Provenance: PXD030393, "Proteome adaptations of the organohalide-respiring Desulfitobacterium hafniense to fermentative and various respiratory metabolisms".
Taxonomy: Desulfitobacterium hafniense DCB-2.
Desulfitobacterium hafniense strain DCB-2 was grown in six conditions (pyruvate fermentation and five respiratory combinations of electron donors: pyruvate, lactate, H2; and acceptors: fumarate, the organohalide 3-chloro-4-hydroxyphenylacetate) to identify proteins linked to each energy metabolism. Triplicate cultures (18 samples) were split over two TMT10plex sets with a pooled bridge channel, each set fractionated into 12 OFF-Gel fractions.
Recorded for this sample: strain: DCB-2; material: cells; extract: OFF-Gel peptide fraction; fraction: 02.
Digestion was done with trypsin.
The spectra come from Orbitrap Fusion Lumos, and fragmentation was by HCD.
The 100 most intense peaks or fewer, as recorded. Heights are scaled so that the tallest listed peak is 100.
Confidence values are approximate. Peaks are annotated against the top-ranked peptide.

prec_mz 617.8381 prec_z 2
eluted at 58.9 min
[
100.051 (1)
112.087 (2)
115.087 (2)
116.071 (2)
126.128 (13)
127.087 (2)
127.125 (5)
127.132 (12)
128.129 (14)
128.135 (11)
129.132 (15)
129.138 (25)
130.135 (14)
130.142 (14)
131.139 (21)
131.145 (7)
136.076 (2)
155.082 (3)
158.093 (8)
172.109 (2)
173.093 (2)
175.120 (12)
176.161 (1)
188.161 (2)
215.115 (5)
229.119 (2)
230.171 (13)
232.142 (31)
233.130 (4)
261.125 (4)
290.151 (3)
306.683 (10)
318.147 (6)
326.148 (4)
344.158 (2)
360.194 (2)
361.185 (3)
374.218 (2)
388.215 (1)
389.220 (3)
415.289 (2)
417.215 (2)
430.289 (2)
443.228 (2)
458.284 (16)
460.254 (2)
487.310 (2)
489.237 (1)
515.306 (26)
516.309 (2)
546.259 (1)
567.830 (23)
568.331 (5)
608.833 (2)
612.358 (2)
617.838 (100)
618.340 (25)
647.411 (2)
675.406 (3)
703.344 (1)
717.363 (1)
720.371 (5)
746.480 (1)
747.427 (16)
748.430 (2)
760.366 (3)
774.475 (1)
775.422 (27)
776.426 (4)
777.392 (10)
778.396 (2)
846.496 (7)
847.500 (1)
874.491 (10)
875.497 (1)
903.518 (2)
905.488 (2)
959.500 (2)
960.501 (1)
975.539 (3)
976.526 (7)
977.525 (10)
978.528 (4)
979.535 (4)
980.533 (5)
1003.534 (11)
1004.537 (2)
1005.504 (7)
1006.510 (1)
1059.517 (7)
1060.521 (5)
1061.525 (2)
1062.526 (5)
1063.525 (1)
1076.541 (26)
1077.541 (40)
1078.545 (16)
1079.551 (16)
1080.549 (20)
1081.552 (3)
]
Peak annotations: 175.12: y1, 232.14: y2, 361.19: y3, 460.25: y4, 720.37: y6, 777.39: y7, 458.28: b1, 515.31: b2, 612.36: b3, 775.42: b4, 388.22: b4++, 874.49: b5, 1003.53: b6, 158.09: y1-NH3, 215.12: y2-NH3, 344.16: y3-NH3, 443.23: y4-NH3, 703.34: y6-NH3, 760.37: y7-NH3, 430.29: a1, 487.31: a2, 747.43: a4, 846.50: a5, 975.54: a6, 608.83: p-H2O++, 617.84: p++, 318.15: internal GPY, 360.19: internal PYV, 417.22: internal GPYV, 489.24: internal PYVE, 546.26: internal PYVEG, 112.09: R-NH3 immonium, 136.08: Y immonium, 230.17: intact tag, 126.13: reporter ion, 127.13: reporter ion, 127.13: reporter ion, 128.13: reporter ion, 128.14: reporter ion, 129.13: reporter ion, 129.14: reporter ion, 130.14: reporter ion, 130.14: reporter ion, 131.14: reporter ion, 131.15: reporter ion, 516.31: b2 13C, 618.34: p++ 13C, 748.43: a4 13C, 776.43: b4 13C, 778.40: y7 13C, 847.50: a5 13C, 875.50: b5 13C, 1004.54: b6 13C
Best match: (tmt)-K(succ)GPYVEGR
Confidence in the match: 90%
Modified residues: a TMT 6/10/11-plex tag on the N-terminus and succinylation on K1
Calculated monoisotopic mass: 1233.6556 Da
Intensity explained: 66%
Bonds covered: 7 of 7
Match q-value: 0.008
Protein match: Small ribosomal subunit protein uS19 (rpsS, B8G1X0)
Order taken from the database: none